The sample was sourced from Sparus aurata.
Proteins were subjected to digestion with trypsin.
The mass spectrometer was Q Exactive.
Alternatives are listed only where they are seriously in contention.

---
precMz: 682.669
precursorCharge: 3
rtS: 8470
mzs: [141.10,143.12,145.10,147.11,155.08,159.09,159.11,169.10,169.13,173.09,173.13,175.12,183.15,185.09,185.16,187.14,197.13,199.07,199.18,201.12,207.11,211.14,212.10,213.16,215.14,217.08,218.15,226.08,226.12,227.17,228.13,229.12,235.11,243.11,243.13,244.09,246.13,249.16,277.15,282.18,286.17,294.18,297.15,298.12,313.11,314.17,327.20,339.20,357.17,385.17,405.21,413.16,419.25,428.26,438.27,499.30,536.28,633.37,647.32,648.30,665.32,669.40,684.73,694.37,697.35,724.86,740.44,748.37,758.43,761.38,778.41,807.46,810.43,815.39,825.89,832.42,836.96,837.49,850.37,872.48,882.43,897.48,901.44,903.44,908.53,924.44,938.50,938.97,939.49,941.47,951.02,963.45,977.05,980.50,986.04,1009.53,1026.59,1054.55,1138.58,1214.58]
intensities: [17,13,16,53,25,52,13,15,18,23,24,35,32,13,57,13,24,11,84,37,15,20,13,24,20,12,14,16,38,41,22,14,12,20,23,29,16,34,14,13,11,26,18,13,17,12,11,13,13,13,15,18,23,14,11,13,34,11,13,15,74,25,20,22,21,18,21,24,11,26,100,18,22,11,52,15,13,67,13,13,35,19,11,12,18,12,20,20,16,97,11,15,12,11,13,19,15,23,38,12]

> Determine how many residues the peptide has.
The peptide is 17 residues long.

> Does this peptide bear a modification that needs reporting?
Yes; carbamidomethylation on C9.

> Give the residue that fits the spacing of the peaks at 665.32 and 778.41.
It works out to 113.09, which fits leucine or isoleucine (L/I) (residue mass 113.08).

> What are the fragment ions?
y6+ (778.41), y7+ (941.47), y5+ (665.32), a2+ (185.16), y1+ (147.11), y4+ (536.28), b7+ (761.38), y2+ (294.18), b2+ (213.16), y8+ (1054.55), b8+ (832.42), y3-NH3+ (405.21), y5-NH3+ (648.30), y2-NH3+ (277.15), y5-H2O+ (647.32), int. LNE (357.17), y9+ (1214.58), y7-NH3+ (924.44), b8-NH3+ (815.39), b3+ (327.20)

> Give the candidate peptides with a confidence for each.
VLNESFAAC(+57.02)LYLENQFK
Confidence: high, 99%

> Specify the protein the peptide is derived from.
Glutathione S-transferase rho (LOC115579343, A0A671U158), residues 137 to 153.

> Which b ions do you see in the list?
b2, b3, b7 and b8.

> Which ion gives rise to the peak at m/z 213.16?
m/z 213.16: b2+, the first 2 residues (VL), charge 1+.

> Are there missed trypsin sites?
There are none.